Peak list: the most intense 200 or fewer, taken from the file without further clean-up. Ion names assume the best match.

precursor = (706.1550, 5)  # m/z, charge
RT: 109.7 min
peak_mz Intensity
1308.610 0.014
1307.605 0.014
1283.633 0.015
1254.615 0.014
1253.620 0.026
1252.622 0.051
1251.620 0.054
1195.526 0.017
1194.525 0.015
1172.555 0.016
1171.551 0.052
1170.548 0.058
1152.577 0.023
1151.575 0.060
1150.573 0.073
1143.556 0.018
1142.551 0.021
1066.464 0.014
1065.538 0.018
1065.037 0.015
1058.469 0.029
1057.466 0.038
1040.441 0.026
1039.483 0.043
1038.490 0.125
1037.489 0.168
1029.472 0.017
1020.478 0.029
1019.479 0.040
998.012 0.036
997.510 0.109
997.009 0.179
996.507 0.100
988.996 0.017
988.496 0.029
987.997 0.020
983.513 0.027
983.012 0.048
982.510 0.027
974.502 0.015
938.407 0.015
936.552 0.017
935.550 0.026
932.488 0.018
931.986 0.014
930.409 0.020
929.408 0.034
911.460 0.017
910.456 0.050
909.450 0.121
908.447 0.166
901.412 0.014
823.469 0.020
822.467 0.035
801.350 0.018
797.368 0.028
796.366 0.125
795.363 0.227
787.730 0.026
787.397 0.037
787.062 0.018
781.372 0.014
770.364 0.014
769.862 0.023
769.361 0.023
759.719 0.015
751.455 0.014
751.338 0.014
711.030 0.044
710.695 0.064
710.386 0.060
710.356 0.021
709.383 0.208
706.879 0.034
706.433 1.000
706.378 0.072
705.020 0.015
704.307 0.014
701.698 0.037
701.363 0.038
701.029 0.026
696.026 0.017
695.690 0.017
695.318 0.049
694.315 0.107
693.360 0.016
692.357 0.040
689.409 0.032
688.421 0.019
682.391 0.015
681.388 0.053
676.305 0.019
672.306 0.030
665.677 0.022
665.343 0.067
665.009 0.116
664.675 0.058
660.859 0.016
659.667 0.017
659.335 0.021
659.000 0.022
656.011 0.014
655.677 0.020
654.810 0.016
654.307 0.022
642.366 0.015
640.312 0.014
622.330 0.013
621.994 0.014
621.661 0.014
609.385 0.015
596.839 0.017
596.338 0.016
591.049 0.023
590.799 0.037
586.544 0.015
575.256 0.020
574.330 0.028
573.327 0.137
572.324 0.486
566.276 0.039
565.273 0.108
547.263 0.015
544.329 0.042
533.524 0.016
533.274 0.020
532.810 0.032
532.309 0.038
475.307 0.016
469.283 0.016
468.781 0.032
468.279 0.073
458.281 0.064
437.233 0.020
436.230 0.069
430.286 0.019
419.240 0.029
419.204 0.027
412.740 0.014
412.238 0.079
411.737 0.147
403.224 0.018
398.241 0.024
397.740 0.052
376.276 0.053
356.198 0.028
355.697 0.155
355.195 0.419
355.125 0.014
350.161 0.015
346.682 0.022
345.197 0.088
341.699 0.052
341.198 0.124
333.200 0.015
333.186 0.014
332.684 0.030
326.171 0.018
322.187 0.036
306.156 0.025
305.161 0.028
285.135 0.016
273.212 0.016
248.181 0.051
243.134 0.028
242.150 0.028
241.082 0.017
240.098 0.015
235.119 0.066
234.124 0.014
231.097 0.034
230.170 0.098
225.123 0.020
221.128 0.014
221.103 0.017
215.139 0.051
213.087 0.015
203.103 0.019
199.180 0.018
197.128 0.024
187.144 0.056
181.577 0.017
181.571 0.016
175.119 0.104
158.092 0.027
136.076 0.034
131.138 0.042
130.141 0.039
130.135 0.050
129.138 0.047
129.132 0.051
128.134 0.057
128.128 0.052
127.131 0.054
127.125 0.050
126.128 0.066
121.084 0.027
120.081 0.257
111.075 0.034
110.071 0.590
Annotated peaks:
imm(H) 110.071
imm(H) isotope 111.075
imm(F) 120.081
imm(F) isotope 121.084
reporter ion 126.128
reporter ion 127.125
reporter ion 127.131
reporter ion 128.128
reporter ion 128.134
reporter ion 129.132
reporter ion 129.138
reporter ion 130.135
reporter ion 130.141
reporter ion 131.138
y1-NH3 158.092
y1 175.119
int. TI-CO 187.144
int. TI-H2O 197.128
int. TE-CO 203.103
int. TE-H2O 213.087
int. TI 215.139
int. IE-H2O 225.123
tag ion 230.170
int. TE 231.097
int. LQ 242.150
int. IE 243.134
int. HF 285.135
y2-NH3 305.161
y2 322.187
b1 345.197
b4-NH3 2+ 346.682
b4 2+ 355.195
b4 2+ isotope 355.697
b4 2+ 2nd isotope 356.198
b5-NH3 2+ 403.224
b5 2+ 411.737
b5 2+ isotope 412.238
b5 2+ 2nd isotope 412.740
y3-NH3 419.204
a2 430.286
y3 436.230
y3 isotope 437.233
b2 458.281
b6 2+ 468.279
b6 2+ isotope 468.781
b6 2+ 2nd isotope 469.283
b7 2+ 532.309
b7 2+ isotope 532.810
a3 544.329
y4-H2O 547.263
y4 565.273
y4 isotope 566.276
b3 572.324
b3 isotope 573.327
b3 2nd isotope 574.330
b8 2+ 596.338
b8 2+ isotope 596.839
b15 3+ 621.661
b15 3+ isotope 621.994
b15 3+ 2nd isotope 622.330
b9 2+ 660.859
b16 3+ 664.675
b16 3+ isotope 665.009
b16 3+ 2nd isotope 665.343
b16 3+ 3rd isotope 665.677
y5-H2O 676.305
a4 681.388
a4 isotope 682.391
b4-NH3 692.357
b4-NH3 isotope 693.360
y5 694.315
y5 isotope 695.318
b4 709.383
b17 3+ 710.356
b4 isotope 710.386
y6 795.363
y6 isotope 796.366
y6 2nd isotope 797.368
b5 822.467
b5 isotope 823.469
y7 908.447
y7 isotope 909.450
y7 2nd isotope 910.456
y7 3rd isotope 911.460
b15 2+ 931.986
b15 2+ isotope 932.488
b6 935.550
b6 isotope 936.552
b16-NH3 2+ 987.997
b16-NH3 2+ isotope 988.496
b16-NH3 2+ 2nd isotope 988.996
b16 2+ 996.507
b16 2+ isotope 997.009
b16 2+ 2nd isotope 997.510
b16 2+ 3rd isotope 998.012
y8-H2O 1019.479
y8-H2O isotope 1020.478
y8 1037.489
y8 isotope 1038.490
b17 2+ 1065.037
b17 2+ isotope 1065.538
y9 1150.573
y9 isotope 1151.575
y9 2nd isotope 1152.577
y10 1251.620
y10 isotope 1252.622
y10 2nd isotope 1253.620
y10 3rd isotope 1254.615
Proposed sequence: (tmt)-DLNHLLQQESGNRGAEHFTIELTEENFR (0.99)
Elemental formula: C149[13C]4H237N44[15N]O51 | Calculated mass: 3525.7440 Da | Precursor error: -1.5 ppm | Explained intensity: 68% | Cleavages seen: 22 of 27 | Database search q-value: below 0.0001 | From protein: ERC protein 2 (Erc2, Q6PH08) | Position in protein: 237-264 | Neutral mass: 3525.739 Da

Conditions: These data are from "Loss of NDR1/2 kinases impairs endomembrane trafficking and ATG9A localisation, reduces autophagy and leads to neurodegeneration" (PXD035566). Species of origin: Mus musculus. Sample details: strain: C57BL/6J background; material: hippocampus; time: postnatal day 20; extract: total proteome (phospho-enrichment flow-through), high-pH reversed-phase fraction; tmt mix: 5 control and 5 Ndr1/2 double knockout hippocampi; fraction: high-pH fraction 4. The proteins had been digested by trypsin. Instrument used: Orbitrap Eclipse. Fragmentation used: HCD.